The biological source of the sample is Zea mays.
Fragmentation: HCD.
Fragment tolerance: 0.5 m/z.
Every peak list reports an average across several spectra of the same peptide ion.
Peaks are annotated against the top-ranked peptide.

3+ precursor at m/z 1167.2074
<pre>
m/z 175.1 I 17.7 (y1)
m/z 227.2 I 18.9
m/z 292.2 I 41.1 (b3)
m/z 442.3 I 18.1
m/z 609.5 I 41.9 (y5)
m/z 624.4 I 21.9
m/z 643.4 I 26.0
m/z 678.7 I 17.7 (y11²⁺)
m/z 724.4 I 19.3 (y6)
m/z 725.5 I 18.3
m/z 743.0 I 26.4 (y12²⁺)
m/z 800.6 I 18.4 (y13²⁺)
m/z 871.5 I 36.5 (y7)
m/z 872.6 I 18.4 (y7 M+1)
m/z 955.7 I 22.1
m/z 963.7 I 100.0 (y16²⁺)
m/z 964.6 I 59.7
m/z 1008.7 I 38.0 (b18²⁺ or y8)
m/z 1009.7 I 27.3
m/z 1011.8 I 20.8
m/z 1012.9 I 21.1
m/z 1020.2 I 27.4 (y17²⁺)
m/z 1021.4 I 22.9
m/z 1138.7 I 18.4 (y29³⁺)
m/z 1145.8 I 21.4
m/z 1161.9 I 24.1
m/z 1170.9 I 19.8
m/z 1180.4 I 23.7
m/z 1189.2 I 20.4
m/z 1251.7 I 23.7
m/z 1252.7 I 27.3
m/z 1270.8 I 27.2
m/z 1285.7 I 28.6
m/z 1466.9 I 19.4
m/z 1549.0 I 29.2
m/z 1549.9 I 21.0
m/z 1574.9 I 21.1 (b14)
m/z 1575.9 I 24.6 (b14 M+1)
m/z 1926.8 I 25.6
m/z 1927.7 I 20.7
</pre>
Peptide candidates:
1) SGFIDLDNVYSHLLPNDDEAFEHFDSFISR, 90%
Modifications: none; Calculated mass: 3498.6004 Da; Matched intensity: 43%; Bonds covered: 11 of 29